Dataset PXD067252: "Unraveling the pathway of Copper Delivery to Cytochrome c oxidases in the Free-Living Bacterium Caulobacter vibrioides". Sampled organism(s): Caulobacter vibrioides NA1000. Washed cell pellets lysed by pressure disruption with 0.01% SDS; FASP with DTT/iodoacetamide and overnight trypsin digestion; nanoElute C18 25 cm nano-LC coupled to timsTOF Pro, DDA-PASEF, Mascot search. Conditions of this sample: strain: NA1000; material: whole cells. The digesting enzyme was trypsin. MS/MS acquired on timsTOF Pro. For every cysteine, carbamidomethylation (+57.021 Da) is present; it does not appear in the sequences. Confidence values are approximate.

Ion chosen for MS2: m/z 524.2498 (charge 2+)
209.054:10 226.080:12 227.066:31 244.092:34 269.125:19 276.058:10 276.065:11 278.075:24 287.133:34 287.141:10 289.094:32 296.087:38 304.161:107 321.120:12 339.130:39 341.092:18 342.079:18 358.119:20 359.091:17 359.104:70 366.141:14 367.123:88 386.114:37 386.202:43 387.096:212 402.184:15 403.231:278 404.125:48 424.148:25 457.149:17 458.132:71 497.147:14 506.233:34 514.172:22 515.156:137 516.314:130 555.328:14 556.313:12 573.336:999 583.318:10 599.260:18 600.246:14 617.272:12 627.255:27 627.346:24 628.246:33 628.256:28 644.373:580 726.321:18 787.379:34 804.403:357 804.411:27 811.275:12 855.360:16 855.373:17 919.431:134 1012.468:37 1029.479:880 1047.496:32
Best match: QDCAGLVER (near certain)
Modifications: only the fixed ones; Mass error: +3.4 ppm; Share of listed intensity explained: 70%; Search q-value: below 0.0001; Source protein: Integration host factor subunit alpha (ihfA, B8H546); Precursor neutral mass: 1046.485 Da
Ions assigned:
304.161: y2
403.231: y3
516.314: y4
573.336: y5
644.373: y6
804.403: y7
919.431: y8
244.092: b2
404.125: b3
287.133: y2-NH3
386.202: y3-NH3
555.328: y5-H2O
556.313: y5-NH3
627.346: y6-NH3
787.379: y7-NH3
226.080: b2-H2O
227.066: b2-NH3
386.114: b3-H2O
387.096: b3-NH3
457.149: b4-H2O
458.132: b4-NH3
514.172: b5-H2O
515.156: b5-NH3
627.255: b6-H2O
628.246: b6-NH3
726.321: b7-H2O
855.373: b8-H2O
1047.496: precursor
276.065: int DC
289.094: int CAG
402.184: int CAGL